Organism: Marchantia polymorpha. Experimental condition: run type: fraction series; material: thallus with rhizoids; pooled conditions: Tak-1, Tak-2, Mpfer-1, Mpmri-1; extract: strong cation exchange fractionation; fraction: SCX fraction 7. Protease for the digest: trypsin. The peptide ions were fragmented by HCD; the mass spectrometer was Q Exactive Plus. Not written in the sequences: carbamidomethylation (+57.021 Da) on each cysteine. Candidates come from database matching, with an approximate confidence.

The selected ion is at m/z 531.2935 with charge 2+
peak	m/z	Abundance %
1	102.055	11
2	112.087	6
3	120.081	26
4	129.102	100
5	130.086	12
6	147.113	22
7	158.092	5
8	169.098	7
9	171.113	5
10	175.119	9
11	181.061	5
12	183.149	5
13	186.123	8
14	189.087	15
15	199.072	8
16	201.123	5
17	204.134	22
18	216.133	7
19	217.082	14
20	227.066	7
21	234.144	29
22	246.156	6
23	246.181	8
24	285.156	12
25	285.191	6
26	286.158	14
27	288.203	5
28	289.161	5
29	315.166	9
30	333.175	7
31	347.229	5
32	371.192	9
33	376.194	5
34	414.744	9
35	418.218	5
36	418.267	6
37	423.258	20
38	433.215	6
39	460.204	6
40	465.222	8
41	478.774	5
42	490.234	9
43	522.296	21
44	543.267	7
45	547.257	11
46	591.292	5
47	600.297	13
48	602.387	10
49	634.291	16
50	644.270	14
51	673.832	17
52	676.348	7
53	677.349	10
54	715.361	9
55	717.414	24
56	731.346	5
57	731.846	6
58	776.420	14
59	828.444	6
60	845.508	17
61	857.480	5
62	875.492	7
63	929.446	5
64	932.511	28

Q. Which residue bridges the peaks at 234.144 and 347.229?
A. The difference is 113.085, which corresponds to leucine or isoleucine (L/I), residue mass 113.084.

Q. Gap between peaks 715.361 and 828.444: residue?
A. Gap 113.083: leucine or isoleucine (L/I), residue mass 113.084.

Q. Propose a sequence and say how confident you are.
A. SEKDALAISK (0.99)

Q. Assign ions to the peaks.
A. 147.113 y(1), 234.144 y(2), 347.229 y(3), 418.267 y(4), 602.387 y(6), 717.414 y(7), 845.508 y(8), 423.258 y(8)++, 217.082 b(2), 460.204 b(4), 715.361 b(7), 828.444 b(8), 129.102 y(1)-H2O, 130.086 y(1)-NH3, 216.133 y(2)-H2O, 414.744 y(8)-NH3++, 478.774 y(9)-H2O++, 199.072 b(2)-H2O, 189.087 a(2), 315.166 int. KDA, 371.192 int. DALA, 102.055 imm E
Likely co-fragmented peptide: EDFNRPPTSGGGSGGR (3+), giving 175.119 y(1), 289.161 y(3), 376.194 y(4), 433.215 y(5), 490.234 y(6), 547.257 y(7), 634.291 y(8), 929.446 y(11)